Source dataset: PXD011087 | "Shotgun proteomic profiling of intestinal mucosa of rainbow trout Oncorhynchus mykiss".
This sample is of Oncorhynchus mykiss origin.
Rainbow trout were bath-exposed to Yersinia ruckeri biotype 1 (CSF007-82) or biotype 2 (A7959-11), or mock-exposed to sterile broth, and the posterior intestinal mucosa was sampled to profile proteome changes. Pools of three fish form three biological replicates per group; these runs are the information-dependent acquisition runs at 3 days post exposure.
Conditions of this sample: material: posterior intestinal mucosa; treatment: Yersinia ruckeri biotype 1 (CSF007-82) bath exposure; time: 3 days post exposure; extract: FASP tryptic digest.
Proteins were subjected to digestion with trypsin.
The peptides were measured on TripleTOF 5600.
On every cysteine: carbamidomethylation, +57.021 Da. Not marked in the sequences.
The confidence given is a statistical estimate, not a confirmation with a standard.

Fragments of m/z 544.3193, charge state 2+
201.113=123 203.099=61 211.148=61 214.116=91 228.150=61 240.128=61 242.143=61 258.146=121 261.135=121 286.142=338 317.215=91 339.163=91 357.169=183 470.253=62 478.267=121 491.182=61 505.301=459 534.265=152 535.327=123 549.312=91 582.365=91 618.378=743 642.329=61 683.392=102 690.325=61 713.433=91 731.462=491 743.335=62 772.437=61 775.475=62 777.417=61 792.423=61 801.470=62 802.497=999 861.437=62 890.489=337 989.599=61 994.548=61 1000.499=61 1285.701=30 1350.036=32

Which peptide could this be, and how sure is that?
#1 DGLAIISTGLK (confidence 0.99)

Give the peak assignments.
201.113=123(?) 203.099=61(?) 211.148=61(?) 214.116=91(?) 228.150=61(?) 240.128=61(?) 242.143=61(?) 258.146=121(a3) 261.135=121(?) 286.142=338(b3) 317.215=91(y3) 339.163=91(b4-H2O) 357.169=183(b4) 470.253=62(b5) 478.267=121(?) 491.182=61(?) 505.301=459(y5) 534.265=152(?) 535.327=123(?) 549.312=91(?) 582.365=91(?) 618.378=743(y6) 642.329=61(?) 683.392=102(?) 690.325=61(?) 713.433=91(?) 731.462=491(y7) 743.335=62(?) 772.437=61(?) 775.475=62(?) 777.417=61(?) 792.423=61(?) 801.470=62(?) 802.497=999(y8) 861.437=62(?) 890.489=337(?) 989.599=61(?) 994.548=61(?) 1000.499=61(?) 1285.701=30(?) 1350.036=32(?)

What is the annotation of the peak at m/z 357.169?
That's b4 at m/z 357.169, in other words the first 4 residues (DGLA), charge 1+.

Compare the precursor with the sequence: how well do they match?
The calculated m/z comes out at 544.3215, for an error of -4.1 ppm.